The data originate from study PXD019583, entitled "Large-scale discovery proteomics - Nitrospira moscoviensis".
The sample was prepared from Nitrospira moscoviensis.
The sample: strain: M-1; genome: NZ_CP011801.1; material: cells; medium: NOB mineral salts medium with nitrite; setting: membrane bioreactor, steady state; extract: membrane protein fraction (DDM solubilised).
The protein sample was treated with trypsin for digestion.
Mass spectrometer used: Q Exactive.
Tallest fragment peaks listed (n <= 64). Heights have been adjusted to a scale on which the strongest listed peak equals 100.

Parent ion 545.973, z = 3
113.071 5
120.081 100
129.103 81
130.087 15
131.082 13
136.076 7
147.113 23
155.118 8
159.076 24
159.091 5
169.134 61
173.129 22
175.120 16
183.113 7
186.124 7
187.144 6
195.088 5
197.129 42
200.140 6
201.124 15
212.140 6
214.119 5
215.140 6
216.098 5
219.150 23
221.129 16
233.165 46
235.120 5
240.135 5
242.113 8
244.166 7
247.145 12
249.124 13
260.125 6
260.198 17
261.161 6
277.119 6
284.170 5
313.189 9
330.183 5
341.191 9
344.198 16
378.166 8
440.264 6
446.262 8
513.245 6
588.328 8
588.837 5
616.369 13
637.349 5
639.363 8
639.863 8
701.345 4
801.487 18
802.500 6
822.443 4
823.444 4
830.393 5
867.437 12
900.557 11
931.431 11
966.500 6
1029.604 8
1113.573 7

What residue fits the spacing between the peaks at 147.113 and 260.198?
The two peaks differ by 113.085; this matches leucine or isoleucine (L/I), residue mass 113.084.

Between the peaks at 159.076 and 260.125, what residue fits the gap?
Gap of 101.049 observed, consistent with residue mass 101.048 for threonine (T).

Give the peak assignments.
m/z 120.081: Imm-F
m/z 129.103: y(1)-H2O
m/z 130.087: y(1)-NH3
m/z 131.082: a(2)
m/z 147.113: y(1)
m/z 159.076: b(2)
m/z 242.113: b(3)-H2O
m/z 260.125: b(3)
m/z 260.198: y(2)
m/z 378.166: int. TFE
m/z 446.262: y(4)
m/z 588.837: y(11)^2
m/z 616.369: y(6)
m/z 639.363: y(12)^2
m/z 639.863: y(12)^2 M+1
m/z 801.487: y(8)
m/z 900.557: y(9)
m/z 1029.604: y(10)

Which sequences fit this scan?
- TGTVTFEVGKAVGEIK	confident
Probably co-isolated: FIPVFVTENM[+15.9949]VGHK [z=3] - b(2) 261.161, y(2) 284.170, y(3) 341.191, y(4) 440.264, y(6) 701.345, y(8) 931.431